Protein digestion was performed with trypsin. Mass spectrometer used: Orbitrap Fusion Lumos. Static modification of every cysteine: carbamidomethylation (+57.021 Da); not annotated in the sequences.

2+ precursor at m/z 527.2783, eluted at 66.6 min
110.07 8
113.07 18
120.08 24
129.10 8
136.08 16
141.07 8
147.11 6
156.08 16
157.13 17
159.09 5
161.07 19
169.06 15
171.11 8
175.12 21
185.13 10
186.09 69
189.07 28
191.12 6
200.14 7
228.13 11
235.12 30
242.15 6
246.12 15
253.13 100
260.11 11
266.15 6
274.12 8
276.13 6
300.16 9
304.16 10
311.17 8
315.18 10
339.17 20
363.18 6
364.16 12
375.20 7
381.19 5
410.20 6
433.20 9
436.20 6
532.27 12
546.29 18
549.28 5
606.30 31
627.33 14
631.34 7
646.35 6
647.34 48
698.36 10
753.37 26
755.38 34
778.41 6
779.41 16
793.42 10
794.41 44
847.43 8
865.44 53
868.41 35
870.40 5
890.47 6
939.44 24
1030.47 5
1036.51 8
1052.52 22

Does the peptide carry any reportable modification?
Negative.

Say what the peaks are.
156.08 (y1), 253.13 (y2), 381.19 (y3), 627.33 (y5), 698.36 (y6), 755.38 (y7), 186.09 (b2), 235.12 (y2-H2O), 363.18 (y3-H2O), 364.16 (y3-NH3), 169.06 (b2-NH3), 339.17 (b4-NH3), 410.20 (b5-NH3), 228.13 (internal GAV), 242.15 (internal LGA), 375.20 (internal VFQ), 110.07 (immonium H), 120.08 (immonium F)

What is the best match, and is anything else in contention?
ANLGAVFQPH [firm]